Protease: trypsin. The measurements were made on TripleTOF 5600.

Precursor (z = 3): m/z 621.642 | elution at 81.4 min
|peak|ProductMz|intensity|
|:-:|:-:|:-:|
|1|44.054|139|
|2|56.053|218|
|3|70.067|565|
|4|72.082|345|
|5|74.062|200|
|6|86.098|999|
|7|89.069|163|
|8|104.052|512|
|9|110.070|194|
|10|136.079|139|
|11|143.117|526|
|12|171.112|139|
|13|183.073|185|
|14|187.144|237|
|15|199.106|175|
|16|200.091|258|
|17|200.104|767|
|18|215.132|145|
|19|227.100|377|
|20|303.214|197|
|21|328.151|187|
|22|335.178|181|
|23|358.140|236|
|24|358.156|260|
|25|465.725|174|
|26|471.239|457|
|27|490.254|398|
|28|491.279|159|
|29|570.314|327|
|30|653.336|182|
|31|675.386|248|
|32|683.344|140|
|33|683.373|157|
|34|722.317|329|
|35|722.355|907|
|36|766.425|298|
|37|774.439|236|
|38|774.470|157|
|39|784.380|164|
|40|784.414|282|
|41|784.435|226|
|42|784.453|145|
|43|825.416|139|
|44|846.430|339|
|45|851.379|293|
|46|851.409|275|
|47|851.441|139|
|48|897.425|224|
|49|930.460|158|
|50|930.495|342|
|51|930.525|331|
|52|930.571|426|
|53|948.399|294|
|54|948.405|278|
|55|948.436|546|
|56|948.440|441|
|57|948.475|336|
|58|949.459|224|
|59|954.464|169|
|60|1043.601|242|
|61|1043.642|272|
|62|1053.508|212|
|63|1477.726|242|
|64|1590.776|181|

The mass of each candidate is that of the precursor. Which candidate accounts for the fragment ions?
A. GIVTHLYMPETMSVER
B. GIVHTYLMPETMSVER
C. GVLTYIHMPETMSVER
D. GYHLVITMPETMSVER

D

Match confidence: almost certain, 99%
Peak assignments: immonium L/I (86.098), y6 (722.355), immonium P (70.067), immonium M (104.052), b4 (471.239), y8 (948.440), y4 (490.254), immonium V (72.082), b5 (570.314), b7-H2O (766.425), y7 (851.379), b3 (358.156), int. MPE (358.140), b7 (784.435), y8 iso1 (949.459), immonium T (74.062), immonium H (110.070), int. PET (328.151), y8-H2O²⁺ (465.725), y8-H2O (930.460), b6 (683.373)